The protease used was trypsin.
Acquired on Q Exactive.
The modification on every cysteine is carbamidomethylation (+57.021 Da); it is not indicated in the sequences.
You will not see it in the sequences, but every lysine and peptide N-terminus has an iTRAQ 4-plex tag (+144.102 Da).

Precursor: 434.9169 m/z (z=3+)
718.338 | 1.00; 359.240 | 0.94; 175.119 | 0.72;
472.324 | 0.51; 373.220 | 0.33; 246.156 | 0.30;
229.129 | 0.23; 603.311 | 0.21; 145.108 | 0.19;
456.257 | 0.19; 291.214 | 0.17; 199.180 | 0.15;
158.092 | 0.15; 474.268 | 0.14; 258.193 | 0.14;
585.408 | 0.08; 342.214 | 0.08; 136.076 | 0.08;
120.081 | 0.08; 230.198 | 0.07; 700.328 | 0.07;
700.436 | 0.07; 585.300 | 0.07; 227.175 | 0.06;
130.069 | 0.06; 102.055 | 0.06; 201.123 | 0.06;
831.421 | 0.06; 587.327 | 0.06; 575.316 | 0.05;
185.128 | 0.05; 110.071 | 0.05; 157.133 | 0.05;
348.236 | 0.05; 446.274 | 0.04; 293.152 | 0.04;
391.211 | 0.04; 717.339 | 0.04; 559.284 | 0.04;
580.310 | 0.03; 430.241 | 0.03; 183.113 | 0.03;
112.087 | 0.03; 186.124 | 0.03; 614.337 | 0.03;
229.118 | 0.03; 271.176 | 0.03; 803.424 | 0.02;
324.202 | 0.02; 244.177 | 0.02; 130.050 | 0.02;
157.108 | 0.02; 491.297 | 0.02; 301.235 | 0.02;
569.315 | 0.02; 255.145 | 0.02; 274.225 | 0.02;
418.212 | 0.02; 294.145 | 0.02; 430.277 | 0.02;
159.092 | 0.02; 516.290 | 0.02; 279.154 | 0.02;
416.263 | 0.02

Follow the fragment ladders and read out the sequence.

With a charge of 3+, the precursor at m/z 434.9169 amounts to 1301.729 Da as a neutral molecule.

y series (read from the C-terminus; start 19.018, water plus a proton):
y1 175.119: +156.101 = R
y2 246.156: +71.037 = A
y3 359.240: +113.084 = L/I
y4 472.324: +113.084 = L/I
y5 585.408: +113.084 = L/I
y6 700.436: +115.028 = D
MH+ exceeds the last y ion by 602.30, corresponding to a gap (residues unknown)

Take a proton (1.007) as the start and read the b series from the N-terminus:
b1 258.193: +257.186 = L/I with the terminal +144.10
b2 373.220: +115.027 = D
b3 474.268: +101.048 = T
b4 603.311: +129.043 = E
b5 718.338: +115.027 = D
b6 831.421: +113.083 = L/I

The matched peptide reads LDTEDLIIAR and has a calculated mass of 1301.731 Da. The steps do not tell L from I, so the letters chosen there are not shown by the ladders.

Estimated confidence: almost certain, 99%
Assignments:
175.119	y1
246.156	y2
359.240	y3
472.324	y4
585.408	y5
700.436	y6
258.193	b1
373.220	b2
474.268	b3
603.311	b4
718.338	b5
831.421	b6
157.108	y1-H2O
158.092	y1-NH3
229.129	y2-NH3
342.214	y3-NH3
456.257	b3-H2O
585.300	b4-H2O
700.328	b5-H2O
230.198	a1
446.274	a3
575.316	a4
803.424	a6
157.133	internal IA-CO
185.128	internal IA
199.180	internal LI-CO
201.123	internal DL-CO
227.175	internal LI
229.118	internal DL
102.055	Imm-E
112.087	Imm-R-NH3
145.108	cleaved tag